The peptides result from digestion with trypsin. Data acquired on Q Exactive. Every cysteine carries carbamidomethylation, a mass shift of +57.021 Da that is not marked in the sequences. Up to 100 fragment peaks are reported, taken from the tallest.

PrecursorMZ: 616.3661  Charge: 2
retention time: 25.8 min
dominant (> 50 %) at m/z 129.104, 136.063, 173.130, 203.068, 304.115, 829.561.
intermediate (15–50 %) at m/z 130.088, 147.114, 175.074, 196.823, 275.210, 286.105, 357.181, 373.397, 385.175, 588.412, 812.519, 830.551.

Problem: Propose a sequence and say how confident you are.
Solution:
* SDTVQLLTVKK, 99%

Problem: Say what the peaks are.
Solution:
m/z 147.11: y1
m/z 275.21: y2
m/z 588.41: y5
m/z 829.56: y7
m/z 203.07: b2
m/z 304.12: b3
m/z 129.10: y1-H2O
m/z 130.09: y1-NH3
m/z 286.11: b3-H2O
m/z 385.18: b4-H2O
m/z 175.07: a2

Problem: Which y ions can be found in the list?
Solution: y1, y2, y5 and y7.

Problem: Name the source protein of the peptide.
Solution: A-kinase anchor protein 12 (Akap12, Q9WTQ5), residues 175 to 185.

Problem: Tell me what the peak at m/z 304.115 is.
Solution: m/z 304.115 represents b3, namely the first 3 residues (SDT), charge 1+.